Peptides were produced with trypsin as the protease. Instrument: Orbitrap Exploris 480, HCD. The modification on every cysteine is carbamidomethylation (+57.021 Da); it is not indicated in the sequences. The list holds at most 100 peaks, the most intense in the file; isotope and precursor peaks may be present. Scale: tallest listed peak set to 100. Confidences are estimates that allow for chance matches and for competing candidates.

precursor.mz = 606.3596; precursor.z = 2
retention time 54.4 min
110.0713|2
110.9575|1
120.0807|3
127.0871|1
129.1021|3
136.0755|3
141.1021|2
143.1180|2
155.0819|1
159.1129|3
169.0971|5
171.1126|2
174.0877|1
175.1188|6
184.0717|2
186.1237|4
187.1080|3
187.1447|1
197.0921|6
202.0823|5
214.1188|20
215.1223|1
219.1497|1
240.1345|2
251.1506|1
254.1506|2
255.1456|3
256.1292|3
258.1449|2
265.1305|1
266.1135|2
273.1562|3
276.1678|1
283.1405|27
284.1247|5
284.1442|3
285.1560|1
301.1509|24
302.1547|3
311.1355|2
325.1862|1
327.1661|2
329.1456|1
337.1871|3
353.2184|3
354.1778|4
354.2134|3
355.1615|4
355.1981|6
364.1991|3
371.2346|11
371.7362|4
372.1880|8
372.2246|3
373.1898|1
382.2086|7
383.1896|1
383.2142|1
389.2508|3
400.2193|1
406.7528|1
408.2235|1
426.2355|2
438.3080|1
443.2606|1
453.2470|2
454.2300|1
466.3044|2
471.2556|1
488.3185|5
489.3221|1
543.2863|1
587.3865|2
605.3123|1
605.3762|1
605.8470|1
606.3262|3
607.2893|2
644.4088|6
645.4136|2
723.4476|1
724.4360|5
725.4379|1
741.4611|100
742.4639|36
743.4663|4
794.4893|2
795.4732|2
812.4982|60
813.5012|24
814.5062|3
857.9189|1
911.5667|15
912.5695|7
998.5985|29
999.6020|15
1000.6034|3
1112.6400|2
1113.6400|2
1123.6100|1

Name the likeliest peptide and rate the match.
VNSVAPGVVLTR [high]

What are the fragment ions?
[(127.09, "internal PG-CO"), (141.10, "internal AP-CO"), (143.12, "internal VA-CO"), (155.08, "internal PG"), (159.11, "internal SV-CO"), (169.10, "internal AP"), (171.11, "internal VA"), (174.09, "internal NS-CO"), (175.12, "y1"), (184.07, "internal NS-H2O"), (186.12, "a2"), (187.11, "internal SV"), (197.09, "b2-NH3"), (202.08, "internal NS"), (214.12, "b2"), (215.12, "b2 13C"), (240.13, "internal SVA-H2O"), (254.15, "internal PGV"), (258.14, "internal SVA"), (273.16, "a3"), (276.17, "y2"), (283.14, "b3-H2O"), (284.12, "b3-NH3"), (284.14, "b3-H2O 13C"), (301.15, "b3"), (302.15, "b3 13C"), (325.19, "internal VAPG"), (353.22, "internal PGVV"), (355.20, "internal SVAP"), (371.23, "y7(2+)"), (371.74, "y7(2+) 13C"), (372.19, "internal NSVA"), (372.22, "y3-NH3"), (373.19, "internal NSVA 13C"), (382.21, "b4-H2O"), (383.19, "b4-NH3"), (383.21, "b4-H2O 13C"), (389.25, "y3"), (400.22, "b4"), (406.75, "y8(2+)"), (443.26, "a5"), (453.25, "b5-H2O"), (454.23, "b5-NH3"), (466.30, "internal PGVVL"), (471.26, "b5"), (488.32, "y4"), (489.32, "y4 13C"), (587.39, "y5"), (644.41, "y6"), (645.41, "y6 13C"), (723.45, "y7-H2O"), (724.44, "y7-NH3"), (725.44, "y7-NH3 13C"), (741.46, "y7"), (742.46, "y7 13C"), (743.47, "y7 13C2"), (794.49, "y8-H2O"), (795.47, "y8-NH3"), (812.50, "y8"), (813.50, "y8 13C"), (814.51, "y8 13C2"), (911.57, "y9"), (912.57, "y9 13C"), (998.60, "y10"), (999.60, "y10 13C"), (1000.60, "y10 13C2"), (1112.64, "y11"), (1113.64, "y11 13C")]

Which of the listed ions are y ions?
y1, y2, y3, y4, y5, y6, y7, y8, y9, y10 and y11.